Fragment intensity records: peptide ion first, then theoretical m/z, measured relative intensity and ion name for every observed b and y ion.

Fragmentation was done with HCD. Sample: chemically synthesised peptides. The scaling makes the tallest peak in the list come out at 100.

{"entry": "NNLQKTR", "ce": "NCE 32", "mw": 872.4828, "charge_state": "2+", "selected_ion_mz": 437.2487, "data": {"175.119": [30, "y1"],"229.093": [72, "b2"],"266.664": [1, "y4(2+)"],"276.167": [44, "y2"],"323.206": [14, "y5(2+)"],"342.177": [20, "b3"],"380.227": [32, "y6(2+)"],"404.262": [54, "y3"],"532.320": [100, "y4"],"645.404": [90, "y5"],"759.447": [17, "y6"]}}

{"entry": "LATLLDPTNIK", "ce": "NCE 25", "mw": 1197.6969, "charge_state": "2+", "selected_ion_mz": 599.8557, "data": {"147.113": [31, "y1"],"185.128": [45, "b2"],"260.197": [7, "y2"],"286.176": [49, "b3"],"399.260": [26, "b4"],"457.271": [6, "y8(2+)"],"507.795": [25, "y9(2+)"],"512.344": [8, "b5"],"543.314": [6, "y10(2+)"],"572.340": [77, "y5"],"627.371": [12, "b6"],"687.367": [87, "y6"],"800.451": [100, "y7"],"913.535": [26, "y8"],"1014.583": [38, "y9"],"1085.620": [7, "y10"]}}

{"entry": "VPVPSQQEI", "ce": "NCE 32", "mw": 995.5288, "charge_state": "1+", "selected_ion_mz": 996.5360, "data": {"197.128": [24, "b2"],"389.203": [11, "y3"],"393.250": [11, "b4"],"701.346": [100, "y6"],"897.468": [13, "y8"]}}

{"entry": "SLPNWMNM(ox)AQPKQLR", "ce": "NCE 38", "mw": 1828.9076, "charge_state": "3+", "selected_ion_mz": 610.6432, "data": {"175.119": [22, "y1"],"201.123": [12, "b2"],"288.203": [3, "y2"],"321.208": [5, "y5(2+)"],"416.262": [12, "y3"],"544.357": [3, "y4"],"551.295": [11, "y9(2+)"],"616.816": [11, "y10(2+)"],"641.409": [100, "y5"],"709.855": [4, "y11(2+)"],"766.877": [8, "y12(2+)"],"769.468": [17, "y6"],"840.505": [21, "y7"],"1101.583": [9, "y9"],"1232.624": [3, "y10"]}}

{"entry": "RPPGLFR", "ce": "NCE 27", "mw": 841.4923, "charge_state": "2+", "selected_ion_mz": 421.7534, "data": {"175.119": [39, "y1"],"254.161": [9, "b2"],"295.176": [7, "y5(2+)"],"322.187": [1, "y2"],"334.698": [1, "b6(2+)"],"343.703": [36, "y6(2+)"],"408.235": [5, "b4"],"492.293": [3, "y4"],"521.319": [26, "b5"],"589.346": [32, "y5"],"668.388": [32, "b6"],"686.398": [100, "y6"]}}

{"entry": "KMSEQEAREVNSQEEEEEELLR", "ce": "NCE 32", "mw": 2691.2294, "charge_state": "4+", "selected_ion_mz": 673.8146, "data": {"174.091": [2, "b3(2+)"],"175.119": [88, "y1"],"260.143": [8, "b2"],"288.203": [58, "y2"],"347.175": [3, "b3"],"367.163": [5, "b6(2+)"],"401.287": [55, "y3"],"463.886": [20, "b12(3+)"],"476.217": [6, "b4"],"480.732": [3, "b8(2+)"],"530.330": [65, "y4"],"545.253": [17, "b9(2+)"],"549.586": [4, "b14(3+)"],"594.788": [44, "b10(2+)"],"604.276": [4, "b5"],"630.301": [2, "y15(3+)"],"651.809": [100, "b11(2+)"],"652.304": [72, "y10(2+)"],"659.372": [95, "y5"],"695.325": [58, "b12(2+)"],"695.820": [36, "y11(2+)"],"733.319": [8, "b6"],"759.354": [59, "b13(2+)"],"788.415": [83, "y6"],"802.376": [6, "y13(2+)"],"823.876": [59, "b14(2+)"],"888.397": [37, "b15(2+)"],"917.457": [58, "y7"],"952.918": [20, "b16(2+)"],"1017.439": [5, "b17(2+)"],"1046.500": [28, "y8"],"1175.543": [16, "y9"]}}

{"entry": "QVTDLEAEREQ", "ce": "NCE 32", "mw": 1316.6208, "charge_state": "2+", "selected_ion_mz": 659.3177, "data": {"147.076": [5, "y1"],"228.134": [16, "b2"],"276.119": [1, "y2"],"329.182": [4, "b3"],"381.175": [3, "y6(2+)"],"432.220": [15, "y3"],"437.717": [1, "y7(2+)"],"444.209": [3, "b4"],"557.293": [2, "b5"],"561.263": [15, "y4"],"586.283": [3, "b10(2+)"],"632.300": [60, "y5"],"686.336": [1, "b6"],"761.342": [68, "y6"],"874.427": [43, "y7"],"989.453": [31, "y8"],"1042.516": [1, "b9"],"1090.501": [100, "y9"],"1171.559": [1, "b10"],"1189.570": [6, "y10"]}}